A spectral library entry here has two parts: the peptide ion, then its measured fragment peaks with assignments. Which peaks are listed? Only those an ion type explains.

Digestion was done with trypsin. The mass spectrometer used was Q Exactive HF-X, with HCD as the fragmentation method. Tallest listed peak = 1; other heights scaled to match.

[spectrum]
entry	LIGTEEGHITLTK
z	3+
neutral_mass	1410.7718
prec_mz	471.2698
idx	Product m/z	Relative intensity	assignment
1	102.057	0.117	immonium E
2	110.073	0.076	immonium H
3	129.104	0.223	y1-H2O
4	130.088	0.143	y1-NH3
5	131.083	0.100	int(GT-CO)
6	141.068	0.119	int(GT-H2O)
7	147.115	0.263	y1
8	159.078	0.113	int(GT)
9	171.115	0.075	int(IG)
10	187.147	0.085	int(IT-CO)
11	199.183	1.000	a2
12	215.142	0.052	int(IT)
13	227.178	0.148	b2
14	230.153	0.052	y2-H2O
15	231.099	0.045	int(TE)
16	248.163	0.199	y2
17	361.250	0.066	y3
18	462.299	0.164	y4
19	505.275	0.119	y9-H2O++
20	555.805	0.046	y10-H2O++
21	564.805	0.090	y10++
22	575.384	0.076	y5
23	584.313	0.169	y11-H2O++
24	593.318	0.414	y11++
25	649.858	0.053	y12++
26	712.445	0.069	y6
27	769.465	0.203	y7
28	898.508	0.159	y8
29	1027.551	0.083	y9
Probability: 99%

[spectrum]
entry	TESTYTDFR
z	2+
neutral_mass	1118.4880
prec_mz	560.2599
idx	Product m/z	Relative intensity	assignment
1	102.056	0.129	immonium E
2	136.077	0.112	immonium Y
3	175.122	0.209	y1
4	203.105	0.968	a2
5	231.100	0.526	b2
6	322.191	0.705	y2
7	538.267	0.154	y4
8	701.333	0.239	y5
9	802.389	0.187	y6
10	889.415	1.000	y7
Probability: 99%

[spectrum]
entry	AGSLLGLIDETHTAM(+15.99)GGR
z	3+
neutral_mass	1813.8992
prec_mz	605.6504
idx	Product m/z	Relative intensity	assignment
1	102.057	0.286	immonium E
2	104.054	0.180	immonium M
3	110.073	0.740	immonium H
4	175.121	0.175	y1
5	198.090	0.175	b3-H2O
6	216.100	0.837	b3
7	284.199	0.169	int(LLG)
8	301.190	0.248	a4
9	311.175	0.372	b4-H2O
10	329.186	0.236	b4
11	545.735	0.258	y10++
12	602.282	0.425	y11++
13	608.287	0.243	y6
14	655.337	0.336	y13-CH4SO++
15	658.823	0.147	y12++
16	678.327	0.151	y13-H2O++
17	687.335	1.000	y13++
18	711.877	0.194	y14-CH4SO++
19	743.878	0.532	y14++
20	846.398	0.177	y8
21	1090.470	0.173	y10
Probability: 99%

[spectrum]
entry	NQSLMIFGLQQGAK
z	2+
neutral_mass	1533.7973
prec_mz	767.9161
idx	Product m/z	Relative intensity	assignment
1	101.073	0.352	immonium Q
2	120.083	0.260	immonium F
3	129.104	0.372	y1-H2O
4	130.088	0.366	y1-NH3
5	147.115	0.691	y1
6	201.126	0.330	y2-NH3
7	226.085	0.432	b2-NH3
8	243.112	1.000	b2
9	312.133	0.571	b3-H2O
10	330.141	0.290	b3
11	425.219	0.344	b4-H2O
12	701.406	0.493	y7
13	848.475	0.890	y8
14	961.560	0.597	y9
15	1092.599	0.787	y10
16	1205.680	0.242	y11
17	1292.727	0.509	y12
Probability: 99%

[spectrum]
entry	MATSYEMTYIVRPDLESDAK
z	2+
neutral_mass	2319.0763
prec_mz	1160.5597
idx	Product m/z	Relative intensity	assignment
1	104.055	0.060	immonium M
2	129.104	0.250	y1-H2O
3	130.088	0.107	y1-NH3
4	136.077	0.078	immonium Y
5	147.115	0.281	y1
6	175.092	0.115	a2
7	200.142	0.097	y2-H2O
8	203.088	0.177	b2
9	218.153	1.000	y2
10	304.136	0.134	b3
11	333.181	0.129	y3
12	373.159	0.168	b4-H2O
13	420.214	0.278	y4
14	526.243	0.061	a5
15	536.225	0.103	b5-H2O
16	549.263	0.104	y5
17	554.234	0.070	b5
18	662.344	0.380	y6
19	665.269	0.121	b6-H2O
20	683.277	0.161	b6
21	819.421	0.083	y14++
22	874.428	0.326	y8
23	883.947	0.074	y15++
24	884.441	0.088	y15++ isotope
25	897.367	0.066	b8-H2O
26	965.481	0.098	y16++
27	1008.993	0.142	y17++
28	1030.528	0.334	y9
29	1059.518	0.190	y18++
30	1060.022	0.298	y18++ isotope
31	1095.042	0.080	y19++
32	1095.544	0.128	y19++ isotope
33	1129.600	0.276	y10
34	1151.564	0.206	p-H2O++
35	1152.056	0.391	p-NH3++
36	1242.681	0.288	y11
37	1405.747	0.228	y12
38	1446.695	0.180	b12
39	1506.803	0.270	y13
40	1637.842	0.202	y14
41	1658.770	0.134	b14
42	1766.880	0.151	y15
43	1900.910	0.063	b16
44	2102.976	0.073	b18
45	2103.974	0.113	b18 isotope
Probability: 99%